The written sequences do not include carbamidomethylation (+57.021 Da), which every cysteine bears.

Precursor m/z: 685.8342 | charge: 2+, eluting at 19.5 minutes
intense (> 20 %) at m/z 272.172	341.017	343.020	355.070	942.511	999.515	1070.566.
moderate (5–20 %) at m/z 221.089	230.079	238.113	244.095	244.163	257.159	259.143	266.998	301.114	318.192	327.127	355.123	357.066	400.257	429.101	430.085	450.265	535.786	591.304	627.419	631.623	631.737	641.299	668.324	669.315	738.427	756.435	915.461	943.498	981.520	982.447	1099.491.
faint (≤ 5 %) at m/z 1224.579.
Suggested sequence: GNEAGGEENLKPR (confidence 90%)
Precursor error: -3.5 ppm
Matched intensity: 47%
Cleavages seen: 5 of 12
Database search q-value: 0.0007
Observed mass: 1369.654 Da
Residues the ladder does not order: G1-E3, G6-E7, E8-K11, P12-R13
Fragment assignments:
ion	m/z
y2	272.172
y6	756.435
y8	942.511
y9	999.515
y10	1070.566
y10(2+)	535.786
b3	301.114
b11	1099.491
y6-H2O	738.427
y9-H2O	981.520
y11-H2O(2+)	591.304
b4-NH3	355.123

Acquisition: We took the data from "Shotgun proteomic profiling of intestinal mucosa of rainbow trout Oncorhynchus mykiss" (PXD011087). Taxon: Oncorhynchus mykiss. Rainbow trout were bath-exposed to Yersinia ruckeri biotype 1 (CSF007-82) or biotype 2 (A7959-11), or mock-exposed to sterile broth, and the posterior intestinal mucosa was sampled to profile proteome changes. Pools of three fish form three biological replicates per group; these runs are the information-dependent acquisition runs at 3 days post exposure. The digesting enzyme was trypsin. MS/MS acquired on TripleTOF 5600.